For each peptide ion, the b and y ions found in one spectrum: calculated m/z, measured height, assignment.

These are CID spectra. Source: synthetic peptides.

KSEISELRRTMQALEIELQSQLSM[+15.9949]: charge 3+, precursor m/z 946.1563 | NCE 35
337.671,6 (b6++)
345.177,13 (b3+)
366.169,58 (y3+)
394.213,4 (b7++)
458.261,16 (b4+)
472.264,11 (b8++)
494.228,28 (y4+)
545.293,15 (b5+)
550.315,27 (b9++)
581.260,56 (y5+)
666.359,47 (b11++)
674.336,28 (b6+)
709.319,36 (y6+)
730.388,53 (b12++)
765.906,48 (b13++)
787.420,73 (b7+)
822.403,297 (y7+)
822.448,297 (b14++)
886.970,491 (b15++)
947.474,1 (y16++)
951.445,11 (y8+)
1008.033,409 (b17++)
1025.525,7 (y17++)
1064.529,343 (y9+)
1064.575,343 (b18++)
1082.067,51 (y18++)
1099.622,19 (b9+)
1128.604,614 (b19++)
1146.588,20 (y19++)
1172.120,150 (b20++)
1190.104,61 (y20++)
1193.572,38 (y10+)
1200.670,12 (b10+)
1236.150,655 (b21++)
1246.646,46 (y21++)
1292.692,1000 (b22++)
1306.656,19 (y11+)
1311.167,35 (y22++)
1331.710,13 (b11+)
1336.208,260 (b23++)
1354.683,346 (y23++)
1377.693,4 (y12+)
1459.769,4 (b12+)
1505.752,2 (y13+)
1636.792,3 (y14+)
1643.890,1 (b14+)
1772.932,4 (b15+)

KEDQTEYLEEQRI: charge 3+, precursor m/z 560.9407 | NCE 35
187.090,4 (b3++)
208.634,3 (y3++)
251.119,2 (b4++)
258.145,10 (b2+)
273.156,25 (y4++)
288.203,119 (y2+)
301.643,6 (b5++)
337.677,80 (y5++)
366.164,29 (b6++)
373.172,22 (b3+)
416.262,283 (y3+)
447.696,205 (b7++)
501.230,43 (b4+)
504.238,10 (b8++)
540.272,27 (y8++)
545.304,465 (y4+)
568.759,177 (b9++)
590.796,12 (y9++)
602.278,42 (b5+)
633.280,168 (b10++)
654.825,8 (y10++)
674.347,711 (y5+)
697.310,100 (b11++)
712.339,7 (y11++)
731.321,252 (b6+)
775.360,1000 (b12++)
787.431,116 (y6+)
894.384,327 (b7+)
950.494,49 (y7+)
1007.468,132 (b8+)
1079.537,2 (y8+)
1136.511,30 (b9+)
1180.584,1 (y9+)
1265.553,2 (b10+)
1308.643,1 (y10+)
1393.612,1 (b11+)
1423.670,1 (y11+)

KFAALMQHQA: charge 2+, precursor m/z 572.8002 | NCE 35
218.114,49 (y2+)
266.168,31 (b5++)
276.171,56 (b2+)
347.208,36 (b3+)
355.172,102 (y3+)
399.700,1 (y7++)
418.245,51 (b4+)
435.219,3 (y8++)
464.247,78 (b8++)
483.231,56 (y4+)
508.753,16 (y9++)
528.276,1000 (b9++)
531.329,152 (b5+)
614.271,172 (y5+)
662.369,84 (b6+)
727.356,133 (y6+)
790.428,125 (b7+)
798.393,132 (y7+)
869.430,236 (y8+)
927.487,331 (b8+)
1016.498,332 (y9+)

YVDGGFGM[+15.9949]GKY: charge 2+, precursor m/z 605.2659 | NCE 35
182.081,24 (y1+)
263.139,222 (b2+)
286.131,2 (y5++)
310.176,32 (y2+)
367.198,60 (y3+)
378.166,86 (b3+)
388.176,3 (y7++)
416.687,6 (y8++)
435.187,21 (b4+)
474.200,66 (y9++)
492.209,46 (b5+)
514.233,187 (y4+)
514.729,187 (b10++)
523.734,66 (y10++)
571.254,112 (y5+)
639.277,54 (b6+)
696.299,16 (b7+)
718.323,51 (y6+)
775.344,59 (y7+)
832.366,168 (y8+)
843.334,62 (b8+)
900.356,49 (b9+)
947.393,1000 (y9+)
1028.451,80 (b10+)
1046.461,31 (y10+)

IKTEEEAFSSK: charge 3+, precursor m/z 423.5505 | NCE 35
147.113,28 (y1+)
161.092,2 (y3++)
172.121,7 (b3++)
234.626,226 (y4++)
236.642,14 (b4++)
242.186,121 (b2+)
270.145,168 (y5++)
301.163,145 (b5++)
321.177,496 (y3+)
334.666,35 (y6++)
343.234,44 (b3+)
365.685,411 (b6++)
399.187,41 (y7++)
401.203,427 (b7++)
463.709,20 (y8++)
468.245,1000 (y4+)
472.277,249 (b4+)
474.737,63 (b8++)
514.233,254 (y9++)
518.253,25 (b9++)
539.282,727 (y5+)
561.769,36 (b10++)
578.280,585 (y10++)
601.319,121 (b5+)
668.325,166 (y6+)
730.362,191 (b6+)
797.368,65 (y7+)
801.399,147 (b7+)
926.410,2 (y8+)
948.467,7 (b8+)
1027.458,7 (y9+)
1035.499,1 (b9+)

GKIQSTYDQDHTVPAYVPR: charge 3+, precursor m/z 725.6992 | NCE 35
214.137,1 (b4++)
272.172,35 (y2+)
299.208,50 (b3+)
303.174,1 (y5++)
308.177,1 (b6++)
351.700,28 (y6++)
371.240,23 (y3+)
401.235,3 (y7++)
427.266,23 (b4+)
447.222,6 (b8++)
511.251,65 (b9++)
514.298,16 (b5+)
520.288,35 (y9++)
534.303,26 (y4+)
577.801,11 (y10++)
605.341,35 (y5+)
615.346,22 (b6+)
637.294,88 (b11++)
641.831,96 (y11++)
687.818,148 (b12++)
699.344,48 (y12++)
702.393,1000 (y6+)
737.352,158 (b13++)
778.409,15 (b7+)
780.876,89 (y13++)
785.878,3 (b14++)
801.462,180 (y7+)
821.397,14 (b15++)
831.400,143 (y14++)
874.916,482 (y15++)
893.436,124 (b8+)
902.509,156 (y8+)
938.945,210 (y16++)
952.463,43 (b17++)
995.487,577 (y17++)
1000.989,12 (b18++)
1021.495,18 (b9+)
1039.568,32 (y9+)
1059.534,9 (y18++)
1136.522,65 (b10+)
1154.595,12 (y10+)
1273.581,5 (b11+)
1282.654,9 (y11+)
1374.628,1 (b12+)
1397.681,4 (y12+)
1473.697,9 (b13+)
1560.744,1 (y13+)
1570.750,2 (b14+)
1661.792,1 (y14+)
1748.824,1 (y15+)

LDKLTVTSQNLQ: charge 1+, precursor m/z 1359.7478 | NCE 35
470.297,12 (b4+)
502.262,8 (y4+)
571.345,25 (b5+)
589.294,8 (y5+)
670.413,140 (b6+)
690.342,67 (y6+)
771.461,134 (b7+)
789.410,35 (y7+)
858.493,83 (b8+)
890.458,40 (y8+)
986.552,203 (b9+)
1003.542,38 (y9+)
1100.595,310 (b10+)
1131.637,279 (y10+)
1213.679,1000 (b11+)
1246.664,14 (y11+)

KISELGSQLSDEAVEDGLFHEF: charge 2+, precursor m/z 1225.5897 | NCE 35
432.188,385 (y3+)
458.261,57 (b4+)
571.345,152 (b5+)
579.256,250 (y4+)
628.366,112 (b6+)
644.325,13 (b12++)
646.793,55 (y11++)
692.340,52 (y5+)
704.307,15 (y12++)
715.398,171 (b7+)
729.378,27 (b14++)
749.362,1000 (y6+)
804.365,22 (y14++)
843.457,256 (b8+)
851.413,26 (b16++)
864.389,350 (y7+)
868.394,24 (y15++)
879.923,42 (b17++)
911.910,78 (y16++)
936.465,59 (b18++)
940.421,87 (y17++)
956.541,487 (b9+)
993.431,659 (y8+)
996.963,67 (y18++)
1043.573,245 (b10+)
1061.484,408 (y19++)
1092.500,366 (y9+)
1143.050,171 (b21++)
1158.600,894 (b11+)
1163.537,434 (y10+)
1287.643,500 (b12+)
1292.579,544 (y11+)
1358.680,218 (b13+)
1407.606,213 (y12+)
1457.748,413 (b14+)
1494.638,494 (y13+)
1586.791,291 (b15+)
1607.722,219 (y14+)
1701.818,708 (b16+)
1735.781,44 (y15+)
1758.839,28 (b17+)
1822.813,61 (y16+)
1871.923,138 (b18+)
1879.834,139 (y17+)
1992.919,47 (y18+)

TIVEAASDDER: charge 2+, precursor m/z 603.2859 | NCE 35
175.119,10 (y1+)
215.139,242 (b2+)
304.162,116 (y2+)
311.127,1 (y5++)
314.207,138 (b3+)
382.164,4 (y7++)
419.188,64 (y3+)
443.250,172 (b4+)
446.686,8 (y8++)
496.220,729 (y9++)
514.287,236 (b5+)
534.215,209 (y4+)
552.762,18 (y10++)
585.324,368 (b6+)
621.247,726 (y5+)
672.356,90 (b7+)
692.285,688 (y6+)
763.322,548 (y7+)
787.383,47 (b8+)
892.364,559 (y8+)
902.410,90 (b9+)
991.433,1000 (y9+)
1031.453,33 (b10+)
1104.517,2 (y10+)

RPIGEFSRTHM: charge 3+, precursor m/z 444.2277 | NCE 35
144.062,2 (y2++)
150.058,66 (y1+)
184.126,9 (b3++)
254.161,47 (b2+)
272.637,4 (y4++)
277.158,14 (b5++)
287.117,20 (y2+)
316.153,20 (y5++)
367.245,31 (b3+)
388.165,73 (y3+)
389.687,278 (y6++)
394.208,137 (b7++)
424.267,147 (b4+)
454.208,21 (y7++)
472.259,39 (b8++)
482.719,22 (y8++)
522.783,98 (b9++)
539.261,32 (y9++)
544.266,29 (y4+)
553.309,215 (b5+)
587.787,80 (y10++)
591.312,1000 (b10++)
631.298,52 (y5+)
700.378,13 (b6+)
778.366,18 (y6+)
787.410,4 (b7+)
964.431,5 (y8+)
1044.558,1 (b9+)
1077.515,2 (y9+)